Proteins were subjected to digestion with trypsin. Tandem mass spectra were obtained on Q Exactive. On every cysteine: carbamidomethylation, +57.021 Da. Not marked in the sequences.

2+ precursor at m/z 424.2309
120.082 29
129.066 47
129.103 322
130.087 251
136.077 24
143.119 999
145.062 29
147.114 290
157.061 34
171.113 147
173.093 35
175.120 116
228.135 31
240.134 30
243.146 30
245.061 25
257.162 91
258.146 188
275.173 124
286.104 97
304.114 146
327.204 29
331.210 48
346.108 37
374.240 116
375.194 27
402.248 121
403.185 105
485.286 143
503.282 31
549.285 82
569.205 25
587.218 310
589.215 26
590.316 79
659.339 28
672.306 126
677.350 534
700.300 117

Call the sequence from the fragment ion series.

The precursor, m/z 424.2309 with charge state 2+, has neutral mass 846.447 Da.

With water plus a proton (19.018) as the starting point, the y ladder from the C-terminus reads:
y1 147.114: +128.096 = K
y2 275.173: +128.059 = Q
y3 374.240: +99.067 = V
y4 503.282: +129.042 = E
y5 590.316: +87.034 = S
y6 677.350: +87.034 = S
Final y -> MH+: 170.10 = a gap (could be A + V, or G + L/I, in either order)

Stepping through the b ions from the N-terminus, beginning from a proton (1.007):
b2 171.113: +170.106 = a gap (could be A + V, or G + L/I, in either order)
b3 258.146: +87.033 = S

Reading, N- to C-terminus: <gap 170.106>SSEVQK (unresolved stretches are given as masses).

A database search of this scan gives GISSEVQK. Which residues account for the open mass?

The gap of 170.106 is GI, calculated 170.106.
Calculated mass 846.445 Da; observed 846.447 Da.

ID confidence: 0.99
Ion assignments:
  147.11 y1
  275.17 y2
  374.24 y3
  503.28 y4
  590.32 y5
  677.35 y6
  171.11 b2
  258.15 b3
  129.10 y1-18
  130.09 y1-17
  257.16 y2-18
  659.34 y6-18
  240.13 b3-18
  143.12 a2
  228.14 int(VQ)
  286.10 int(SSE-18)
  304.11 int(SSE)
  403.19 int(SSEV)